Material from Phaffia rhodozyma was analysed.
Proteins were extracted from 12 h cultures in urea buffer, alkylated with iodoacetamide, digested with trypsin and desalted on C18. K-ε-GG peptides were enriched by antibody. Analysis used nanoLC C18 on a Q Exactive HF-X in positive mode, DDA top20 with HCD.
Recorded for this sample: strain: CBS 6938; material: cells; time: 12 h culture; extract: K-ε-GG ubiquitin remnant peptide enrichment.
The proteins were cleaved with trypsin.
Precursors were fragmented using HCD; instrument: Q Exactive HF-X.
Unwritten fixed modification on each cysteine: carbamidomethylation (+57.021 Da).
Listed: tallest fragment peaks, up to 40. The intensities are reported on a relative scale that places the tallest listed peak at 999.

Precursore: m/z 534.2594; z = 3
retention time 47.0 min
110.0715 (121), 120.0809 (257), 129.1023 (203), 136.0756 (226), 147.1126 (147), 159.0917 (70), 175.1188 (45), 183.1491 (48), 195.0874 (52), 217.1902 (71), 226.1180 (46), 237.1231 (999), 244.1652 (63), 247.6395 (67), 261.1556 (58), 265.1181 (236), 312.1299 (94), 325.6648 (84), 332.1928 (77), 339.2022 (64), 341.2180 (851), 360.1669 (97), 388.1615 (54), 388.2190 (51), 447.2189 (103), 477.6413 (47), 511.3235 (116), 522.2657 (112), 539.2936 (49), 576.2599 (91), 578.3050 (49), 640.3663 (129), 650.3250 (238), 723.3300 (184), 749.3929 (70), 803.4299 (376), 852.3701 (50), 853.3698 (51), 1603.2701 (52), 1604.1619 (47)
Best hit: SSHPIQVEFEDANK [99%]
Chemical formula: C69H105N19O25; Intensity explained: 49%; Cleavages seen: 10 of 13; Protein match: Puromycin-sensitive aminopeptidase and related aminopeptidases (A0A0F7SL58); Location: 605-618; Neutral mass: 1599.756 Da; Order taken from the database: S1-H3, P4-I5
Fragment matches:
immonium H: 110.07
immonium F: 120.08
y1-H2O: 129.10
y1: 147.11
y2: 261.16
b3: 312.13
b6²⁺: 325.66
y3: 332.19
internal PIQ: 339.20
internal IQV: 341.22
y4: 447.22
b5: 522.27
y5: 576.26
b6: 650.33
y6: 723.33
b7: 749.39
y7: 852.37
y7+i: 853.37